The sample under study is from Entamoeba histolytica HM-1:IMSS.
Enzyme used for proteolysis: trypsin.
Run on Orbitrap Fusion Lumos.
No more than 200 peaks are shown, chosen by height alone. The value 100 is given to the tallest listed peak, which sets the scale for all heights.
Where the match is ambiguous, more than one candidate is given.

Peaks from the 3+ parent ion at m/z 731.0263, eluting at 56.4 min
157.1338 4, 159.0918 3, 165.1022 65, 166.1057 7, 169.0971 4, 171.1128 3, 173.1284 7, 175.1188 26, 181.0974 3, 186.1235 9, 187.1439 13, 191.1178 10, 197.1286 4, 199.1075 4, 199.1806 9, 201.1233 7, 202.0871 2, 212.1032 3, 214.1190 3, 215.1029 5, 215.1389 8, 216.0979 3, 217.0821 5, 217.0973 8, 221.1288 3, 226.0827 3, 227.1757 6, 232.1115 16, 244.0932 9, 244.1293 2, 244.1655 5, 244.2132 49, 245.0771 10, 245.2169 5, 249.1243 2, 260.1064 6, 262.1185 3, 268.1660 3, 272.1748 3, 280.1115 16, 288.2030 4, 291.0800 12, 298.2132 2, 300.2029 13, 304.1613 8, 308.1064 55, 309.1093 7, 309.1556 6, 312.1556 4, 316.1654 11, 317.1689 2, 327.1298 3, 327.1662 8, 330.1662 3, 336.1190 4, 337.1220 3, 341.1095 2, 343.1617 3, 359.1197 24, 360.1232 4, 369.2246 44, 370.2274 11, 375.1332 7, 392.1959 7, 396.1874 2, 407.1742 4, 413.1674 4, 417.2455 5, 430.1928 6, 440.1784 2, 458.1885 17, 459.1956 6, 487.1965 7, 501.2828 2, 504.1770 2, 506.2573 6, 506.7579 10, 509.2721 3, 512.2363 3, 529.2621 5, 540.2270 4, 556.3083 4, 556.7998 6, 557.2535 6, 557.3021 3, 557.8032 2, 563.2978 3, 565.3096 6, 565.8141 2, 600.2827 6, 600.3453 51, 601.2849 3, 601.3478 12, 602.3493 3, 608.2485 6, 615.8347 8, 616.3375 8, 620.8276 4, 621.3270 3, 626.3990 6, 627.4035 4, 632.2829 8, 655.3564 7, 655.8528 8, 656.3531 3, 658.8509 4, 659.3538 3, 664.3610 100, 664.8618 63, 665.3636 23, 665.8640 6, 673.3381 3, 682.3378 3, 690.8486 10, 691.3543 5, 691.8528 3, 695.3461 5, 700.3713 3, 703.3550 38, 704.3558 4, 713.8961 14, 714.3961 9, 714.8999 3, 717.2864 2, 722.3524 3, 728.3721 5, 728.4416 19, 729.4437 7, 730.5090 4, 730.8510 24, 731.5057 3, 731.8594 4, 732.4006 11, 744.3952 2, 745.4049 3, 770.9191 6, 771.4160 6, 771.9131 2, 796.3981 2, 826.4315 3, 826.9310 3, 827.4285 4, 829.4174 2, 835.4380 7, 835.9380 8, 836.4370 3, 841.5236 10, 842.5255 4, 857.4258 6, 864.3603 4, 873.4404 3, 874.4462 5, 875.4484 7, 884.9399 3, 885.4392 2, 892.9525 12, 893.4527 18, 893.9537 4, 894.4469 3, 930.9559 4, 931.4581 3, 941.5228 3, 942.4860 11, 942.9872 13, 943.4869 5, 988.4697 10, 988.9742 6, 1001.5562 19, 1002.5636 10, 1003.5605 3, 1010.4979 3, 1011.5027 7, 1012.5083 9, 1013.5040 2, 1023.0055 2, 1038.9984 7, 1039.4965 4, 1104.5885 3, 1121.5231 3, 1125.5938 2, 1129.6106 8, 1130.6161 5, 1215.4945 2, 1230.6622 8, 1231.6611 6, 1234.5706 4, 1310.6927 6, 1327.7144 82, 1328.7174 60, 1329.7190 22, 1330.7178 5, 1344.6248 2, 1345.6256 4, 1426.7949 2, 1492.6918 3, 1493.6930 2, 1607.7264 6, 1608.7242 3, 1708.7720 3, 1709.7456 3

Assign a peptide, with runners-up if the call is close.
FC[Carbamidomethyl]VDENVPTQC[Carbamidomethyl]IKPNTLR, almost certain

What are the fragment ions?
m/z 171.1128: internal PT-CO
m/z 175.1188: y1
m/z 181.0974: internal PT-H2O
m/z 186.1235: y3-H2O^2
m/z 187.1439: internal TL-CO
m/z 197.1286: internal VP
m/z 199.1075: internal PT
m/z 212.1032: internal PN
m/z 214.1190: internal NV
m/z 215.1029: internal VD
m/z 215.1389: internal TL
m/z 216.0979: internal NT
m/z 217.0821: internal DE-CO
m/z 226.0827: internal EN-H2O
m/z 232.1115: internal C[Carbamidomethyl]V-CO
m/z 244.0932: internal EN
m/z 245.0771: internal DE
m/z 260.1064: internal C[Carbamidomethyl]V
m/z 280.1115: a2
m/z 288.2030: y2
m/z 308.1064: b2
m/z 309.1093: b2 iso1
m/z 309.1556: internal PTQ-H2O
m/z 327.1662: internal PTQ
m/z 341.1095: internal DEN-H2O
m/z 343.1617: internal ENV
m/z 359.1197: internal DEN
m/z 360.1232: internal DEN iso1
m/z 375.1332: internal C[Carbamidomethyl]VD
m/z 407.1742: b3
m/z 458.1885: internal VDEN
m/z 459.1956: internal VDEN iso1
m/z 487.1965: internal PTQC[Carbamidomethyl]
m/z 501.2828: y8^2
m/z 504.1770: internal C[Carbamidomethyl]VDE
m/z 556.3083: y9-H2O^2
m/z 556.7998: y9-NH3^2
m/z 557.3021: y9-NH3^2 iso1
m/z 557.8032: y9-NH3^2 iso2
m/z 565.3096: y9^2
m/z 565.8141: y9^2 iso1
m/z 600.2827: internal PTQC[Carbamidomethyl]I
m/z 600.3453: y5
m/z 601.2849: internal PTQC[Carbamidomethyl]I iso1
m/z 601.3478: y5 iso1
m/z 602.3493: y5 iso2
m/z 615.8347: y10^2
m/z 616.3375: y10^2 iso1
m/z 655.3564: y11-H2O^2
m/z 655.8528: y11-NH3^2
m/z 656.3531: y11-NH3^2 iso1
m/z 664.3610: y11^2
m/z 664.8618: y11^2 iso1
m/z 665.3636: y11^2 iso2
m/z 665.8640: y11^2 iso3
m/z 713.8961: y12^2
m/z 714.3961: y12^2 iso1
m/z 714.8999: y12^2 iso2
m/z 728.3721: internal PTQC[Carbamidomethyl]IK
m/z 728.4416: y6
m/z 729.4437: y6 iso1
m/z 770.9191: y13^2
m/z 771.4160: y13^2 iso1
m/z 771.9131: y13^2 iso2
m/z 826.4315: y14-H2O^2
m/z 826.9310: y14-NH3^2
m/z 827.4285: y14-NH3^2 iso1
m/z 835.4380: y14^2
m/z 835.9380: y14^2 iso1
m/z 836.4370: y14^2 iso2
m/z 841.5236: y7
m/z 842.5255: y7 iso1
m/z 864.3603: b7
m/z 892.9525: y15^2
m/z 893.4527: y15^2 iso1
m/z 893.9537: y15^2 iso2
m/z 942.4860: y16^2
m/z 942.9872: y16^2 iso1
m/z 943.4869: y16^2 iso2
m/z 1001.5562: y8
m/z 1002.5636: y8 iso1
m/z 1003.5605: y8 iso2
m/z 1129.6106: y9
m/z 1130.6161: y9 iso1
m/z 1230.6622: y10
m/z 1231.6611: y10 iso1
m/z 1310.6927: y11-NH3
m/z 1327.7144: y11
m/z 1328.7174: y11 iso1
m/z 1329.7190: y11 iso2
m/z 1330.7178: y11 iso3
m/z 1426.7949: y12

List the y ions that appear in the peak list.
y1, y2, y5, y6, y7, y8, y9, y10, y11, y12, y13, y14, y15 and y16.

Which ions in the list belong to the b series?
b2, b3 and b7.